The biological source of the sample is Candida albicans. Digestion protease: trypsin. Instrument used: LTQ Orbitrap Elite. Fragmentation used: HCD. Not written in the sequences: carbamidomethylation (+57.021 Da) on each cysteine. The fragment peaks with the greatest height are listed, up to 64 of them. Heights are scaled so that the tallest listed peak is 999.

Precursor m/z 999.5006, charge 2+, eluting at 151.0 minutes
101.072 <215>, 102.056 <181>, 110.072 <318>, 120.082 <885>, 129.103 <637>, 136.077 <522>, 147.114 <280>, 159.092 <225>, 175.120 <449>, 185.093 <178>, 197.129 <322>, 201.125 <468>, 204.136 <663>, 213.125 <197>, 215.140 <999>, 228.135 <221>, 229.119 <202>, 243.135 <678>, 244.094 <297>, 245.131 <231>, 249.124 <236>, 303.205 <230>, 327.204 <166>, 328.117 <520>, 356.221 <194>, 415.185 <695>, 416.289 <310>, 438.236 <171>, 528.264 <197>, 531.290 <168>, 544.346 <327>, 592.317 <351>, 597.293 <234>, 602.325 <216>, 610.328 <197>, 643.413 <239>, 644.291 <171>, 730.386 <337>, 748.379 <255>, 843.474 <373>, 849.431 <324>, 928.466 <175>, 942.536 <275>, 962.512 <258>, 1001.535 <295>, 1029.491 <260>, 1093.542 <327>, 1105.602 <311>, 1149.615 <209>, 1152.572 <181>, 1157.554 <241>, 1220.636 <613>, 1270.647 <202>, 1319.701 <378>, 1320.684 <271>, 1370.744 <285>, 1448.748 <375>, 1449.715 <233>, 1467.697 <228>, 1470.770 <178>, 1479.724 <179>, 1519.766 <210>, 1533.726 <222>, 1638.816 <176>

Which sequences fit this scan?
1. FTTEAEVDYVIQAINER - very strong, 99%

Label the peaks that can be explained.
120.08,imm F
415.19,internal AEVD
1220.64,y(10)
136.08,imm Y
175.12,y(1)
1319.70,y(11)
1448.75,y(12)
843.47,y(7)
730.39,y(6)
1105.60,y(9)
942.54,y(8)
249.12,b(2)
1449.72,b(13)-H2O
1467.70,b(13)
602.33,y(5)
101.07,imm Q
1519.77,y(13)
102.06,imm E
531.29,y(4)

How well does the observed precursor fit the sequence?
The calculated m/z comes out at 999.4944, for an error of +6.2 ppm.

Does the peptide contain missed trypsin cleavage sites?
No, none.

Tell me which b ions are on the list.
b2 and b13.

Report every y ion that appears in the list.
y1, y4, y5, y6, y7, y8, y9, y10, y11, y12 and y13.